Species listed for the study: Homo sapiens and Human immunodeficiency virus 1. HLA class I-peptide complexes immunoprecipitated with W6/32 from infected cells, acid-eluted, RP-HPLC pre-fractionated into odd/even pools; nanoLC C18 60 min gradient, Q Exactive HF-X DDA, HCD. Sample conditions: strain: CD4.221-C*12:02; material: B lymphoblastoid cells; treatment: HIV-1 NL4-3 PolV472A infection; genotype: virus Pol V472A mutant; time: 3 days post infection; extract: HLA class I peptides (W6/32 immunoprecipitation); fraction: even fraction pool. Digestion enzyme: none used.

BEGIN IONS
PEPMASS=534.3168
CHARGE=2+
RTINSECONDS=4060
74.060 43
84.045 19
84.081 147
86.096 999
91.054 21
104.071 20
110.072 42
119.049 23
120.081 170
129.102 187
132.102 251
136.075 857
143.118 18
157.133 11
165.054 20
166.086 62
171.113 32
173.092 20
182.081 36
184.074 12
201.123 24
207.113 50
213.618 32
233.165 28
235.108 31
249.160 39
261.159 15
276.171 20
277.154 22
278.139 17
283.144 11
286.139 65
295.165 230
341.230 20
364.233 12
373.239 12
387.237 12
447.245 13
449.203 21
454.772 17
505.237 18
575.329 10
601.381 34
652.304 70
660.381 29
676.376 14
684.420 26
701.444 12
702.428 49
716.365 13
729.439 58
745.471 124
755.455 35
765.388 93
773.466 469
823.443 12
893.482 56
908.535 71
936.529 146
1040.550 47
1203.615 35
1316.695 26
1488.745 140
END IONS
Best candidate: LARLFTAYL [very high]
Chemical formula: C52H82N12O12
Monoisotopic mass: 1066.6175 Da
Matched intensity: 71%
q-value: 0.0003
Observed mass: 1066.619 Da
Labelled peaks: y1 132.102, y2 295.165, b3 341.230, b5 601.381, b6 702.428, b7 773.466, b7 2+ 387.237, b8 936.529, y2-H2O 277.154, b6-H2O 684.420, b7-H2O 755.455, a2 157.133, a7 745.471, a8 908.535, internal TA 173.092, internal AY-CO 207.113, internal LF-CO 233.165, internal AY 235.108, internal LF 261.159, immonium T 74.060, immonium L/I 86.096, immonium F 120.081, immonium Y 136.075
Likely interfering peptide: LGDIYFKLFRASGD, 3+, precursor 534.62. Ions: b2 171.113, b3 286.139, y5 505.237, y6 652.304, y7 765.388, y8 893.482, y9 1040.550, y10 1203.615, y11 1316.695, y13 1488.745